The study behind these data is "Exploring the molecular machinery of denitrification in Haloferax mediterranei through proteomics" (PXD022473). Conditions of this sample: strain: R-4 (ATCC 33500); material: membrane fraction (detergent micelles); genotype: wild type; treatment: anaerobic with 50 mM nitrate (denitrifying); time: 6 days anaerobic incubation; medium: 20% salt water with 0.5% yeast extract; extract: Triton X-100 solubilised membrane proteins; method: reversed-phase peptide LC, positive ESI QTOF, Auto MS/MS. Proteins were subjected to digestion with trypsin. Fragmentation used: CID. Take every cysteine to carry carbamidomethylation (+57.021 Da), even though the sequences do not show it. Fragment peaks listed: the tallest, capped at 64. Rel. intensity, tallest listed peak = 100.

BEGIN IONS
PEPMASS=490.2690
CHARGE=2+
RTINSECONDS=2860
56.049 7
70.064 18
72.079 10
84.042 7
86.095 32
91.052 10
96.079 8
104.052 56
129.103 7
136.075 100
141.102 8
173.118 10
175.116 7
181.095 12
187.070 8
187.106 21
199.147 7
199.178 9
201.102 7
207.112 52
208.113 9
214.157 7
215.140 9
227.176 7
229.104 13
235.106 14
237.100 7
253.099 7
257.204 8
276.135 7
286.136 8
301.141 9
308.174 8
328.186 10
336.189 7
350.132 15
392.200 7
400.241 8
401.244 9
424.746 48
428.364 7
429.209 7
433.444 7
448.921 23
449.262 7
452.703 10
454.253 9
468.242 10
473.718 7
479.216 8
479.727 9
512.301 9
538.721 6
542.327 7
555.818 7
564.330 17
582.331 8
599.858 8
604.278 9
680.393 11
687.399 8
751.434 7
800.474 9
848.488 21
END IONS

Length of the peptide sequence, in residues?
9 residues.

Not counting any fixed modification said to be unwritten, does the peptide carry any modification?
None to report.

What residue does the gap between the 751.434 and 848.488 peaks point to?
The gap is 97.054, which matches proline (P), residue mass 97.053.

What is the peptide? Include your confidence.
MPAVIGTYK
How sure: 90%

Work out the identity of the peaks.
imm P 70.064
imm V 72.079
imm L/I 86.095
imm M 104.052
y1-H2O 129.103
imm Y 136.075
a2 201.102
b2 229.104
y8++ 424.746
y4 468.242
y6 680.393
y7 751.434
y8 848.488

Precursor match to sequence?
Error in ppm: +2.7 (calculated m/z 490.2677).

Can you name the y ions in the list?
y4, y6, y7 and y8.